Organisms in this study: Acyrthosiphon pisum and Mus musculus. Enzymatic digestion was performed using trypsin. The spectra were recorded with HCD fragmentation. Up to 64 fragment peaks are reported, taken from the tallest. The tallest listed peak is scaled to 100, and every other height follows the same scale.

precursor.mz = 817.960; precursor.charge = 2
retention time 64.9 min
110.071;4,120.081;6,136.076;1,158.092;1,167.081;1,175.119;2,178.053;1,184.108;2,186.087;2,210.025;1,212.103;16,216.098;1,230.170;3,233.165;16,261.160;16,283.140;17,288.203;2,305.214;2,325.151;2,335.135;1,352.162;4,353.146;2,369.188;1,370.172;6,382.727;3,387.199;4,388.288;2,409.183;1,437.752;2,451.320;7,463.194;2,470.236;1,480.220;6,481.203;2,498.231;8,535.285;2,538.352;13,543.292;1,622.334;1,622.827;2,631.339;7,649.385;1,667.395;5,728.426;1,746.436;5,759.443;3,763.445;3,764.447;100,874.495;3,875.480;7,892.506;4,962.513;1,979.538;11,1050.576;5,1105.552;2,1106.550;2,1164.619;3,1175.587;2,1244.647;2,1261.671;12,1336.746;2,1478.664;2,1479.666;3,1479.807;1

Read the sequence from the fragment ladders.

Neutral precursor mass: 1633.905 Da, from m/z 817.960 at charge 2+.

y series | from C-terminus | start H2O + H+ (19.018):
y1 451.320: +432.302 = K(+304.21)
y2 538.352: +87.032 = S
y3 667.395: +129.043 = E
y4 764.447: +97.052 = P
y5 892.506: +128.059 = Q
y6 979.538: +87.032 = S
y7 1050.576: +71.038 = A
y8 1164.619: +114.043 = N
y9 1261.671: +97.052 = P
MH+ minus the last y ion: 373.24 = residues left unassigned

That gives [373.24 Da]PNASQPESK[TMTpro]; these steps do not settle the rest.

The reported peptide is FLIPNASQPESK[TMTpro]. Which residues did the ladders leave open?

373.24 Da is FLI, whose residues add up to 373.237.
Its calculated mass is 1633.900 Da, and the precursor gives 1633.905.

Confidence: 99%
Peak labels:
  120.081 imm F
  158.092 int(NA-CO)
  184.108 int(PN-CO)
  186.087 int(NA)
  212.103 int(PN)
  216.098 int(SQ)
  233.165 a2
  261.160 b2
  283.140 int(PNA)
  305.214 cleaved tag
  370.172 int(PNAS)
  451.320 y1
  498.231 int(PNASQ)
  538.352 y2
  622.334 y9-H2O++
  622.827 y9-NH3++
  631.339 y9++
  649.385 y3-H2O
  667.395 y3
  746.436 y4-H2O
  764.447 y4
  874.495 y5-H2O
  875.480 y5-NH3
  892.506 y5
  962.513 y6-NH3
  979.538 y6
  1050.576 y7
  1164.619 y8
  1244.647 y9-NH3
  1261.671 y9